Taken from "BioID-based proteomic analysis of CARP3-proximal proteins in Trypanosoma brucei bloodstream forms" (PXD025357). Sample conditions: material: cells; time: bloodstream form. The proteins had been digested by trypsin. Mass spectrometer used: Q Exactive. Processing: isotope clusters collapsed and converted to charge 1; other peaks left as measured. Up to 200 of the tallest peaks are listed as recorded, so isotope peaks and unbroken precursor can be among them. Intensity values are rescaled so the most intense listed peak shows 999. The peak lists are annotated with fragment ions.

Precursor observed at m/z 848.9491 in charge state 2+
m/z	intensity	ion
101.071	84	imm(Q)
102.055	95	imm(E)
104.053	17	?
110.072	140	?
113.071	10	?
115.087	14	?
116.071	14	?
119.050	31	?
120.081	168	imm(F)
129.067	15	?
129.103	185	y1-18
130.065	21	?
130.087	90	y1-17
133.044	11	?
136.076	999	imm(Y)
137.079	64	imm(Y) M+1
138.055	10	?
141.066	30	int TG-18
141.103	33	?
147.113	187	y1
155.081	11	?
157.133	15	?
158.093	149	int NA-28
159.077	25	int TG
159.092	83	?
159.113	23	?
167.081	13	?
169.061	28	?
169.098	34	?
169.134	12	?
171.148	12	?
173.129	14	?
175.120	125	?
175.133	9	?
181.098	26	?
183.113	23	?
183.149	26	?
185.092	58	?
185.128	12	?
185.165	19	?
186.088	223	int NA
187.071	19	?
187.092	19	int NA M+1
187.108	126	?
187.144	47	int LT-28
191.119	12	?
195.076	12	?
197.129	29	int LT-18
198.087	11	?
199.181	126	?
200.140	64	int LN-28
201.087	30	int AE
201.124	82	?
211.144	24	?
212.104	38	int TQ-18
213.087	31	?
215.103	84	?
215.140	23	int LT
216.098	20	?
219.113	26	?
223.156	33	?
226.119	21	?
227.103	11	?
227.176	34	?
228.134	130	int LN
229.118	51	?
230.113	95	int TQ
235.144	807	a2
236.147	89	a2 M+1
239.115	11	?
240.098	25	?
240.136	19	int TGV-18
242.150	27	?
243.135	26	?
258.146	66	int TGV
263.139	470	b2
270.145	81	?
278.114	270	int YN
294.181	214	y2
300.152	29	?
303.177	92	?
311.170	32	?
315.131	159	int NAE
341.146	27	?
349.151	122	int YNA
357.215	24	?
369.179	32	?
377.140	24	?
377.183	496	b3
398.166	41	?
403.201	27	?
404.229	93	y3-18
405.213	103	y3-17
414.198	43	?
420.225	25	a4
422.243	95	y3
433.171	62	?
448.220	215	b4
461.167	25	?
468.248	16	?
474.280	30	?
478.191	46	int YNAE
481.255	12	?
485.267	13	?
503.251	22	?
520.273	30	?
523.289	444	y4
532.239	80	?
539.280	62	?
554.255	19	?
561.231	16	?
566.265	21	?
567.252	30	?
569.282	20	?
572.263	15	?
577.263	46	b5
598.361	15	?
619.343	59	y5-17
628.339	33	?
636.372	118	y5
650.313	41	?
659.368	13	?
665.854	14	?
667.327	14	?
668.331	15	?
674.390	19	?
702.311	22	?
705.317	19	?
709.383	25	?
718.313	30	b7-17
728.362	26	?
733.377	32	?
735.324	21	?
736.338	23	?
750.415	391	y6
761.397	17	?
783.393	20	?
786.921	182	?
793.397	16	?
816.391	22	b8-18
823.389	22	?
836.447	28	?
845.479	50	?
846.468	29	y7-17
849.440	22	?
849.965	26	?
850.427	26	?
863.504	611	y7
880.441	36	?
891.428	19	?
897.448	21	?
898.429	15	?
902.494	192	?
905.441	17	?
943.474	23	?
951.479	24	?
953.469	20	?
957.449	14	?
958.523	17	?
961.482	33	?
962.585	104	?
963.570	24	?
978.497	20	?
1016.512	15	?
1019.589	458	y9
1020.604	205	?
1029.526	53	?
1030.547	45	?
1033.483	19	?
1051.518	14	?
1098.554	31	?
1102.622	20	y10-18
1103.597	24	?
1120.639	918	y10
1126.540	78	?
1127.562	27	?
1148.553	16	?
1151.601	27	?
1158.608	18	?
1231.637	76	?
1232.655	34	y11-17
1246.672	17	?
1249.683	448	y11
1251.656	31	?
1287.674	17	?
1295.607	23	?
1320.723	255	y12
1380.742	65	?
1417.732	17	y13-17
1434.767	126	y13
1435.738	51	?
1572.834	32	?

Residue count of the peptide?
Peptide length = 15 residues.

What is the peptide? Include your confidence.
VYNAETGVLNLTQFK
Probability: 0.99

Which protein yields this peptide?
MEX67-like NTF2-like domain-containing protein (Tb11.22.0004, Q386S2), residues 13 to 27.